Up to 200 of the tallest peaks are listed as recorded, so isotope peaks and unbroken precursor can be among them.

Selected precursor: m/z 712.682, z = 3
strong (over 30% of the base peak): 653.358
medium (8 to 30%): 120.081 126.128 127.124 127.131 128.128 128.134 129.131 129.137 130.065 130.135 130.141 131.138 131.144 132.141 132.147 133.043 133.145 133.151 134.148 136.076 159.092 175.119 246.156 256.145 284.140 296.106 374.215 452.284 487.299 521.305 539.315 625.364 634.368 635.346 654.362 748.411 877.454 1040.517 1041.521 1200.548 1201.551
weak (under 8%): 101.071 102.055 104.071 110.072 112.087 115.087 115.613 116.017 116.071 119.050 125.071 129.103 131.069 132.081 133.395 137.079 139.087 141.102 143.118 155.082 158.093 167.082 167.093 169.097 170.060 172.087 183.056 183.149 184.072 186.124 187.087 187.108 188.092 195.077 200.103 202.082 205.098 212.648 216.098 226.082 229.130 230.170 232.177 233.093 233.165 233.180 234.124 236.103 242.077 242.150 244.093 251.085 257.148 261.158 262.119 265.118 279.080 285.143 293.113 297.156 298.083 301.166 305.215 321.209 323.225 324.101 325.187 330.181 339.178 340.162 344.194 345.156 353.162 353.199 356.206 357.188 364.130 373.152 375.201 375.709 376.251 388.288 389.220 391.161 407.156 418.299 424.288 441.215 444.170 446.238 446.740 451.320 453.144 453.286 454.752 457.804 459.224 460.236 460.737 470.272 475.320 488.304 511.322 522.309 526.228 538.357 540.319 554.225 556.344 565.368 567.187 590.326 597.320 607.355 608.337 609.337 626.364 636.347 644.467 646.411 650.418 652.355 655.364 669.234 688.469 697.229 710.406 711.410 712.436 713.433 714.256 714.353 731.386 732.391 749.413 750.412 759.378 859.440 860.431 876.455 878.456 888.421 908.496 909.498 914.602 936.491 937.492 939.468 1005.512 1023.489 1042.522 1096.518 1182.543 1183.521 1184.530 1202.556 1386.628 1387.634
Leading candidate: (+304.21)-FSNPWC(+57.02)YENFIQAR
Confidence in the match: 99%
Mods: a TMTpro tag on the N-terminus and carbamidomethylation on C6
Backbone bonds with an ion: 13 of 13
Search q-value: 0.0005
Protein's organism: Homo sapiens
Precursor neutral mass: 2135.024 Da
Stretches of unproven order: none
Matched peaks:
653.358 → b3
1200.548 → y9
136.076 → imm(Y)
1040.517 → y8
452.284 → b1
654.362 → b3 M+1
748.411 → y6
175.119 → y1
539.315 → b2
877.454 → y7
134.148 → tag reporter
256.145 → int(PW-CO)
625.364 → a3
132.147 → tag reporter
120.081 → imm(F)
129.137 → tag reporter
133.151 → tag reporter
1201.551 → y9 M+1
126.128 → tag reporter
128.134 → tag reporter
131.138 → tag reporter
131.144 → tag reporter
132.141 → tag reporter
128.128 → tag reporter
133.145 → tag reporter
127.131 → tag reporter
129.131 → tag reporter
130.141 → tag reporter
159.092 → imm(W)
133.043 → imm(C(cam))
487.299 → y4
374.215 → y3
284.140 → int(PW)
127.124 → tag reporter
296.106 → int(C(+57.02)Y-CO)
1041.521 → y8 M+1
130.135 → tag reporter
521.305 → b2-H2O
635.346 → b3-H2O
634.368 → y5
246.156 → y2
305.215 → cleaved tag
424.288 → a1
749.413 → y6 M+1
158.093 → y1-NH3
407.156 → int(YEN)
357.188 → y3-NH3
453.144 → int(C(+57.02)YE)
878.456 → y7 M+1
234.124 → int(NF-CO)
750.412 → y6 M+2
324.101 → int(C(+57.02)Y)
293.113 → int(YE)
262.119 → int(NF)
1183.521 → y9-NH3
908.496 → a5
244.093 → int(EN)
731.386 → y6-NH3
859.440 → y7-H2O
242.150 → int(IQ)
936.491 → b5
391.161 → int(ENF)
265.118 → int(YE-CO)
453.286 → b1 M+1
860.431 → y7-NH3
567.187 → int(C(+57.02)YEN)
1386.628 → y10
375.201 → int(NFI)
229.130 → y2-NH3
101.071 → imm(Q)
554.225 → int(YENF)
540.319 → b2 M+1
112.087 → imm(R-NH3)
226.082 → int(EN-H2O)
261.158 → int(FI)
511.322 → a2
373.152 → int(ENF-H2O)
233.165 → int(FI-CO)
1202.556 → y9 M+2
626.364 → a3 M+1
636.347 → b3-H2O M+1
444.170 → int(PWC(+57.02))
102.055 → imm(E)
1023.489 → y8-NH3
1387.634 → y10 M+1
257.148 → int(PW-CO) M+1
488.304 → y4 M+1
1184.530 → y9-NH3 M+1
470.272 → y4-NH3
184.072 → int(SN-H2O)
285.143 → int(PW) M+1
202.082 → int(SN)
1042.522 → y8 M+2
1182.543 → y9-H2O
909.498 → a5 M+1
655.364 → b3 M+2
216.098 → int(EN-CO)
937.492 → b5 M+1
1096.518 → b6
137.079 → imm(Y) M+1
522.309 → b2-H2O M+1
389.220 → int(FIQ)
732.391 → y6-NH3 M+1
200.103 → int(QA)
356.206 → y3-H2O

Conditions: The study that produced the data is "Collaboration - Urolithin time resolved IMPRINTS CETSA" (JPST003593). Sample from Homo sapiens. Conditions of this sample: strain: HEK293; material: cells; fraction: 18. Peptides were produced with trypsin as the protease. Instrument: Q Exactive, HCD.